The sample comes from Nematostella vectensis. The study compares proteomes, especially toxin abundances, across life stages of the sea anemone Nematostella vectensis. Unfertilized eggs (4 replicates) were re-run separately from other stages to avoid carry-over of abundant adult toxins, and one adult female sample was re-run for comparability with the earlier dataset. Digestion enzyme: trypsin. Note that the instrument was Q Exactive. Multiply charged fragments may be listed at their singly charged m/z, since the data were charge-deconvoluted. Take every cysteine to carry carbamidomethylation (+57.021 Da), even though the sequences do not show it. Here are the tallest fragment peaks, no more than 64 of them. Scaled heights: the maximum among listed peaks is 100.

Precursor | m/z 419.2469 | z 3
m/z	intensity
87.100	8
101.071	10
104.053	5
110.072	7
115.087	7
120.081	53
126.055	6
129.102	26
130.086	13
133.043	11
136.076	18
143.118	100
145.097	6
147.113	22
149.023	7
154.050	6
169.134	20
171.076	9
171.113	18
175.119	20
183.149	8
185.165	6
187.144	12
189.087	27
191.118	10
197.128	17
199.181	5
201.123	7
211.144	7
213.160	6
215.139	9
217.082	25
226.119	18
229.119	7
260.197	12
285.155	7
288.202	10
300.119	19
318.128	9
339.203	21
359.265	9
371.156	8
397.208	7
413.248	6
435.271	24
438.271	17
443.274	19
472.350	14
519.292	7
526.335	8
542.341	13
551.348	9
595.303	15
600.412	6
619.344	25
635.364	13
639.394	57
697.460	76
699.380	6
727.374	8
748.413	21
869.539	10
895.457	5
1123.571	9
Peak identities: a2 = 143.118; y6 = 697.460; y1-18 = 129.102; y1 = 147.113; internal PQL = 339.203; internal SET-18 = 300.119; b2 = 171.113; internal PQLV = 438.271; y4 = 472.350; y1-17 = 130.086; y2 = 260.197; y8 = 869.539; imm(Q) = 101.071; internal SET = 318.128; y3 = 359.265; prec-18^3+ = 413.248; y5 = 600.412
Interpretation: GISETAPQLVIK (confident)
Mods: none
Calculated monoisotopic mass: 1254.7184 Da
Precursor error: +0.4 ppm
Bond coverage: 8 of 11
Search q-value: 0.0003
Source protein: Hypoxia up-regulated protein 1 (NEMVEDRAFT_v1g172038, A7SM46)
Organism: Nematostella vectensis
Measured neutral mass: 1254.719 Da